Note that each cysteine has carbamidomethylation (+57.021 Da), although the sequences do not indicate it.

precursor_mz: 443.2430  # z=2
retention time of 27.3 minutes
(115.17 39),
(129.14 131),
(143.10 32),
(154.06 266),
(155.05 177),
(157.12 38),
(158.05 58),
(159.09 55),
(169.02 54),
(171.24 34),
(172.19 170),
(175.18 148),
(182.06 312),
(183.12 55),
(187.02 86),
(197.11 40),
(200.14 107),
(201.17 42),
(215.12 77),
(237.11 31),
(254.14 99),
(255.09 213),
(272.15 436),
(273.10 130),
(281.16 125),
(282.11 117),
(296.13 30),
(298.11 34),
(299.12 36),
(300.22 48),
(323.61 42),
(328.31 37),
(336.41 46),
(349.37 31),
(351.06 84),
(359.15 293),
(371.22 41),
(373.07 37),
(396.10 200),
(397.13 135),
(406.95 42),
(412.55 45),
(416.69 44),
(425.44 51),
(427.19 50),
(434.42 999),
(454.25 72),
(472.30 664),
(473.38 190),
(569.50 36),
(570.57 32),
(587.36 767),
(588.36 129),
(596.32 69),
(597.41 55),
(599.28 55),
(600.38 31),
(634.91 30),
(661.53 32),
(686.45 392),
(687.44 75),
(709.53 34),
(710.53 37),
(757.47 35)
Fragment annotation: 175.18 y1, 272.15 y2, 359.15 y3, 472.30 y4, 587.36 y5, 686.45 y6, 757.47 y7, 200.14 b2, 299.12 b3, 157.12 y1-H2O, 254.14 y2-H2O, 255.09 y2-NH3, 454.25 y4-H2O, 182.06 b2-H2O, 281.16 b3-H2O, 596.32 b6-H2O, 172.19 a2, 434.42 parent-H2O²⁺, 473.38 y4 isotope, 588.36 y5 isotope, 687.44 y6 isotope
Rank 1: QAVDLSPR (high)
Precursor error: -0.2 ppm
Neutral mass: 884.471 Da
Residues the ladder does not order: none

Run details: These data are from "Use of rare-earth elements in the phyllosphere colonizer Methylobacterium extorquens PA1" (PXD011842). The analysed material came from Methylorubrum extorquens PA1. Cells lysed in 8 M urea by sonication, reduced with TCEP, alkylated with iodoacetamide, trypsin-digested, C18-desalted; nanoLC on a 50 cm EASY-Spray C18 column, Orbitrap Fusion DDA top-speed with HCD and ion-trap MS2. Experimental condition: strain: PA1; material: bacterial cells; setting: in planta (Arabidopsis thaliana phyllosphere). Digestion enzyme: trypsin. The spectra come from Orbitrap Fusion, and fragmentation was by HCD. Expect fragment mass errors of up to 0.5 m/z.